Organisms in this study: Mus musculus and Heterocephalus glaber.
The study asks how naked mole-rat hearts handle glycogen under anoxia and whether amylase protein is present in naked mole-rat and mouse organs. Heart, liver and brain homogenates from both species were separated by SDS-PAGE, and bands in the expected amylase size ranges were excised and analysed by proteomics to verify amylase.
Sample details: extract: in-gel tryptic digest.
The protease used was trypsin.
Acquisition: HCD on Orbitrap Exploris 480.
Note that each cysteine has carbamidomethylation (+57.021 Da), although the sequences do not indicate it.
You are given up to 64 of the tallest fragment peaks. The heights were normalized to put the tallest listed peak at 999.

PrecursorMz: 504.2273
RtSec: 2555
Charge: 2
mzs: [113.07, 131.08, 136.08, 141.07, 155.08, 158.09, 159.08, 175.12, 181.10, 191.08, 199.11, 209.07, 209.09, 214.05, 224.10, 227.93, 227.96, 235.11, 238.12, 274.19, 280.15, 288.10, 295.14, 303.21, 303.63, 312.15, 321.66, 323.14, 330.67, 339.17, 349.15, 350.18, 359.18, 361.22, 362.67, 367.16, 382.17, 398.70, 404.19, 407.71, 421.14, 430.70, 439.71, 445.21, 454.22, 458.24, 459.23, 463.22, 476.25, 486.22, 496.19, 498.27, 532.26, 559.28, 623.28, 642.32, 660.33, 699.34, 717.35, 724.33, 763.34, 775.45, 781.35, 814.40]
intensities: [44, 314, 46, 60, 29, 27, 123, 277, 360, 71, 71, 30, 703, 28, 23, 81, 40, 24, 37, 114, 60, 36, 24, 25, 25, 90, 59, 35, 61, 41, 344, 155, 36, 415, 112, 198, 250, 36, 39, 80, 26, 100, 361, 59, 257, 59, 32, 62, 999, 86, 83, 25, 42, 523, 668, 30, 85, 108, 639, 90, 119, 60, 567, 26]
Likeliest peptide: EPGTM(ox)DSVR
Est. probability: 0.99
PTMs: oxidation on M5
Formula: C39H66N12O17S
Calculated monoisotopic mass: 1006.4390 Da
Precursor mass error: +1.1 ppm
Share of listed intensity explained: 74%
Backbone bonds with an ion: 8 of 8
Neutral mass: 1006.440 Da
Termini: one end was not made by the enzyme
Peak assignments:
int GT-CO	131.08
int GT-H2O	141.07
int PG	155.08
y1-NH3	158.09
int GT	159.08
y1	175.12
a2	199.11
b2-H2O	209.09
y2	274.19
y5-CH4SO++	280.15
y5-NH3++	303.63
y5++	312.15
y6-CH4SO++	330.67
y3	361.22
y6++	362.67
b4-H2O	367.16
y7-H2O++	382.17
y8-CH4SO++	407.71
int GTM(ox)D	421.14
y8-H2O++	430.70
y8++	439.71
y4-H2O	458.24
y4	476.25
y5-CH4SO	559.28
y5	623.28
y6-CH4SO	660.33
y7-CH4SO	717.35
y6	724.33
y7-H2O	763.34
y7	781.35